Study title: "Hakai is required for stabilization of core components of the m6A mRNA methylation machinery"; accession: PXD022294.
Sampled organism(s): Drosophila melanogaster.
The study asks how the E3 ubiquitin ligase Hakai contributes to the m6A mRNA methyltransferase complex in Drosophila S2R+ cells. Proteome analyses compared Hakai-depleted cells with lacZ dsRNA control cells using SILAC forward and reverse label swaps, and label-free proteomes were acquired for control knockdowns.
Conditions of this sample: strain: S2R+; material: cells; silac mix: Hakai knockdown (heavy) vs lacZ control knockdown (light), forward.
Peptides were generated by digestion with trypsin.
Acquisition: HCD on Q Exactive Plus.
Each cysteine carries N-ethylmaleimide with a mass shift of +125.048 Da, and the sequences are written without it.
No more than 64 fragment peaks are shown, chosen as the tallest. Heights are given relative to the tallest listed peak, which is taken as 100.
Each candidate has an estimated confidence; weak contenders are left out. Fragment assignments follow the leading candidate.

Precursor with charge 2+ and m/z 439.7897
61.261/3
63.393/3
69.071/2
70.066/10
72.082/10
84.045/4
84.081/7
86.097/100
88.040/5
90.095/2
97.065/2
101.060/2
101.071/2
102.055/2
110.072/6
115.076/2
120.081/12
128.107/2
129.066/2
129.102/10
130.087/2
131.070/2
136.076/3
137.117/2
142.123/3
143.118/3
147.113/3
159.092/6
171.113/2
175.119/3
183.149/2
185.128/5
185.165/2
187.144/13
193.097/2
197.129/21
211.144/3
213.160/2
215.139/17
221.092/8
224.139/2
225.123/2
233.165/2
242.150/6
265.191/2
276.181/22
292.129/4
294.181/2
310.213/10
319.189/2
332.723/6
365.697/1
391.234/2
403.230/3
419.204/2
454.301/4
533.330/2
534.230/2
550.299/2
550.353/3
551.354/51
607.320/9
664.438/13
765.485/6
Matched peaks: {"70.066": "P immonium", "72.082": "V immonium", "86.097": "L/I immonium", "183.149": "int(LP-28)", "185.128": "y_1", "185.165": "int(VL-28)", "187.144": "a_2", "197.129": "b_2-18", "211.144": "int(LP)", "213.160": "int(VL)", "215.139": "b_2", "276.181": "y_5^2", "310.213": "b_3-18", "332.723": "y_6^2", "454.301": "y_4", "551.354": "y_5", "664.438": "y_6", "765.485": "y_7"}
Assignment: ITLPGVLR(+10) 99%
PTMs: a heavy SILAC label on R8
Formula: C34[13C]6H73N7[15N]4O10
Bond coverage: 5 of 7
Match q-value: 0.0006
Precursor neutral mass: 877.565 Da